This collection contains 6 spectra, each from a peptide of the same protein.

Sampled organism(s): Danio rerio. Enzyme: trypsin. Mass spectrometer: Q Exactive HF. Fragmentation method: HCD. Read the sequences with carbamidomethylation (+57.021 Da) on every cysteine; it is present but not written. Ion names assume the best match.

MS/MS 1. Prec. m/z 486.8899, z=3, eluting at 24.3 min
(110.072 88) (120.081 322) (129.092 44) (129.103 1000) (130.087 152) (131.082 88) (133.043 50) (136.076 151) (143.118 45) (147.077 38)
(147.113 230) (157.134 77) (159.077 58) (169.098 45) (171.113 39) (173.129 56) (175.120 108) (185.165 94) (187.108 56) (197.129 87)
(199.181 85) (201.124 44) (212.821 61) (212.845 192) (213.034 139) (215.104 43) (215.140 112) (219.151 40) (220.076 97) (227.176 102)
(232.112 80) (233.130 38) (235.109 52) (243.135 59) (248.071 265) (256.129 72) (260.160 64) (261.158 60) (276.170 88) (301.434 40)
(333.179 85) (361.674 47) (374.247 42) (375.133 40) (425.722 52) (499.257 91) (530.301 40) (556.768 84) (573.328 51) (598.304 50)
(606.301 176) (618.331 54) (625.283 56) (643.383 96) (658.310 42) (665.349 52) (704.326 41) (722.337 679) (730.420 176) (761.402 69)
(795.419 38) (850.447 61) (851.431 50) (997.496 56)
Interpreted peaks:
y1 +K	147.113
y3 +GE	333.179
y5 +YE	625.283
y6 +P	722.337
y6²⁺	361.674
y7 +K	850.447
y7²⁺	425.722
y8 +F	997.496
y8²⁺	499.257
y9²⁺ +D	556.768
y10²⁺ +V	606.301
b2 +SC	248.071
y1-H2O	129.103
y1-NH3	130.087
y6-H2O	704.326
a2	220.076
CVD internal	375.133
immonium F	120.081
immonium C(cam)	133.043
immonium Y	136.076
Best match: SCVDFKPYEGEK, 0.99

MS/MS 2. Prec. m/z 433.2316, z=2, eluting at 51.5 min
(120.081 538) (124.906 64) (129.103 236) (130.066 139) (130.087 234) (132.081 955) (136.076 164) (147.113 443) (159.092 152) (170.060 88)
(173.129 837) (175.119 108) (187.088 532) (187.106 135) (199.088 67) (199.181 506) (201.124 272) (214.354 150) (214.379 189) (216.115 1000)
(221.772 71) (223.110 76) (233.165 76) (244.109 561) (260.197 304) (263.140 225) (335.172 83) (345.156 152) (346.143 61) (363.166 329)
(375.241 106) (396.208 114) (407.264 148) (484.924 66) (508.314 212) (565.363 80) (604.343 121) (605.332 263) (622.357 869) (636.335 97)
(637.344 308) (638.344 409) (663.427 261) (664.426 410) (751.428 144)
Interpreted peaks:
y1 +K	147.113
y2 +I	260.197
y3 +F	407.264
y4 +T	508.314
y5 +N	622.357
b2 +GW	244.109
y1-H2O	129.103
y1-NH3	130.087
y5-H2O	604.343
y5-NH3	605.332
y6-NH3²⁺	396.208
a2	216.115
NTF-H2O internal	345.156
NTF internal	363.166
immonium F	120.081
immonium W	159.092
Best match: GWNTFIK, 0.99

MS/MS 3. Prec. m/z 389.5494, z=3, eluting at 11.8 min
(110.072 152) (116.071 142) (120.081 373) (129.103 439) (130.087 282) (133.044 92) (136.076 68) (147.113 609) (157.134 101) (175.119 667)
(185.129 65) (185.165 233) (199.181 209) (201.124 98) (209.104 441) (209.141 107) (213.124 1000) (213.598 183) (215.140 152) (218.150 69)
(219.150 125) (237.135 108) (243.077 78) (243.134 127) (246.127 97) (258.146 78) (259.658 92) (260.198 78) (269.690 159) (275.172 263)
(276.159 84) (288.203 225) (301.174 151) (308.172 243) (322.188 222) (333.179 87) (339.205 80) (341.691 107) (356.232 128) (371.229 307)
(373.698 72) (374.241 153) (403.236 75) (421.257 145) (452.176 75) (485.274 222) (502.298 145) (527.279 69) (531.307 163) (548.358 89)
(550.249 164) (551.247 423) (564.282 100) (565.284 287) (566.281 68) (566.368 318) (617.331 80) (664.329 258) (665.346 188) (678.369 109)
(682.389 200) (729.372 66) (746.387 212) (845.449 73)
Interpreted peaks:
y1 +K	147.113
y2 +A	218.150
y3 +G	275.172
y4 +V	374.241
y5 +Q	502.298
y7 +PM(ox)	746.387
y7²⁺	373.698
y8 +V	845.449
y10²⁺ +AH	527.279
b2 +IA	185.129
b3 +H	322.188
b4 +V	421.257
b5²⁺ +P	259.658
b6 +M(ox)	665.346
b6²⁺	333.179
y1-H2O	129.103
y1-NH3	130.087
y2-NH3	201.124
y3-NH3	258.146
y4-H2O	356.232
y5-NH3	485.274
y7-CH4SO	682.389
a2	157.134
AHV internal	308.172
immonium H	110.072
Best match: IAHVPM(ox)QVGAK, 0.99

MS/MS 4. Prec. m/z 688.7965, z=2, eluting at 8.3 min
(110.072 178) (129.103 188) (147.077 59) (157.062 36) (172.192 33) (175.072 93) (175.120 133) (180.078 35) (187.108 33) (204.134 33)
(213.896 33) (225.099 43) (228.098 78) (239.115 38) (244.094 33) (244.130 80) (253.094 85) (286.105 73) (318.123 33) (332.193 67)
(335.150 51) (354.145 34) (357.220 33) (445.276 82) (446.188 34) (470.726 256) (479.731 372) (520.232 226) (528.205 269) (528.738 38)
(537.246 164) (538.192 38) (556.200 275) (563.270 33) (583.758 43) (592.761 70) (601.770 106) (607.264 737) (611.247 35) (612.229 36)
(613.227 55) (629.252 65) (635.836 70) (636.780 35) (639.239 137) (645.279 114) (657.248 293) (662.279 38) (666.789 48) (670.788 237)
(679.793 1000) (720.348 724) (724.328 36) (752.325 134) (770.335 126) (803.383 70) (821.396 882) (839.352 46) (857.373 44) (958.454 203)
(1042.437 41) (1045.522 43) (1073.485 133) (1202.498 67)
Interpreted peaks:
y1 +R	175.120
y2 +C	335.150
y4 +GQ	520.232
y5 +S	607.264
y6 +L	720.348
y7 +T	821.396
y8 +H	958.454
y8²⁺	479.731
y9 +D	1073.485
y9²⁺	537.246
y10²⁺ +E	601.770
y11²⁺ +S	645.279
b2 +SS	175.072
b5 +EDH	556.200
b6 +T	657.248
b7 +L	770.335
b8 +S	857.373
b10 +GQ	1042.437
y2-NH3	318.123
y3-NH3	446.188
y7-H2O	803.383
y8-H2O²⁺	470.726
y10-H2O²⁺	592.761
b2-H2O	157.062
b3-H2O	286.105
b5-H2O	538.192
b6-H2O	639.239
b7-H2O	752.325
b8-H2O	839.352
a2	147.077
a5	528.205
a6	629.252
prec-H2O²⁺	679.793
DH-CO internal	225.099
HT internal	239.115
DH internal	253.094
immonium H	110.072
Best match: SSEDHTLSGQCR, 0.99

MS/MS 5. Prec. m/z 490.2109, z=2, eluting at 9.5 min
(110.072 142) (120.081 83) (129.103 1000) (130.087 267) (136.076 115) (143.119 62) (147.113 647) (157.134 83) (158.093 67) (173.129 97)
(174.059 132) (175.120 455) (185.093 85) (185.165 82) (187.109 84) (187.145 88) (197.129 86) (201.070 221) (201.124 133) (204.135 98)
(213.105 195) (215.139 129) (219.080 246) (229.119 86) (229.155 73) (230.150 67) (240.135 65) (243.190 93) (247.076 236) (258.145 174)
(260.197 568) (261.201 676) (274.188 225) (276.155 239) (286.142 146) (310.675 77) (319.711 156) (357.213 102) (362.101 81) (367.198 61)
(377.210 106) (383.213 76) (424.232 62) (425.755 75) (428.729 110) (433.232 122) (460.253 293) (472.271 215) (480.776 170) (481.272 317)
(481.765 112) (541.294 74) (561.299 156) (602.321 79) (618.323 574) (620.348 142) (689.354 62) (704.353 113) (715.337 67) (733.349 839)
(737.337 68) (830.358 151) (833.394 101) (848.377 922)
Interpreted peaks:
y1 +R	175.120
y2 +V	274.188
y4 +GE	460.253
y5 +T	561.299
y6 +G	618.323
y7 +D	733.349
y8 +D	848.377
b2 +MD	247.076
b3 +D	362.101
y1-NH3	158.093
y7-H2O	715.337
y8-H2O	830.358
a2	219.080
GEV internal	286.142
Best match: MDDGTGEVR, 0.99

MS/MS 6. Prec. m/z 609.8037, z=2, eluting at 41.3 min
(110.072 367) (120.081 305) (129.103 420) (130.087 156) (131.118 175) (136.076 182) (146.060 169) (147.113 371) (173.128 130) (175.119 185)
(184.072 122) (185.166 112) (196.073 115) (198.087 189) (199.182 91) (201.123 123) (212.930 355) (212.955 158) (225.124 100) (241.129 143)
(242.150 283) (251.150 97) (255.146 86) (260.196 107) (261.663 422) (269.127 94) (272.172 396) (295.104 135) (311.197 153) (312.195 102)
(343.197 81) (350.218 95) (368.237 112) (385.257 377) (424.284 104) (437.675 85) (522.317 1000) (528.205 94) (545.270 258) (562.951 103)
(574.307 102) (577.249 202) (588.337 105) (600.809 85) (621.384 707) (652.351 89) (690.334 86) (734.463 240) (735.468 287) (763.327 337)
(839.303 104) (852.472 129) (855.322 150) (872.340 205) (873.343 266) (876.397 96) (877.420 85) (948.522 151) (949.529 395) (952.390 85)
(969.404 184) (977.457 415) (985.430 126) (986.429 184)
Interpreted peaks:
y1 +K	147.113
y5	577.249
y6 +W	763.327
y8 +TI	977.457
b2 +LQ	242.150
b3 +T	343.197
y1-H2O	129.103
y1-NH3	130.087
b2-NH3	225.124
Best match: LQTIWADEDK, 0.99

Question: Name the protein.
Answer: Meprin A, alpha (PABA peptide hydrolase), tandem duplicate 1 isoform X1 (mep1a.1, A0AC58I2X8).

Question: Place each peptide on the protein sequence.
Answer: SCVDFKPYEGEK (98-109), SSEDHTLSGQCR (286-297), MDDGTGEVR (352-360), LQTIWADEDK (365-374), IAHVPMQVGAK (378-388), GWNTFIK (554-560).

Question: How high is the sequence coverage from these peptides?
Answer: They cover 61 of 598 residues (10%).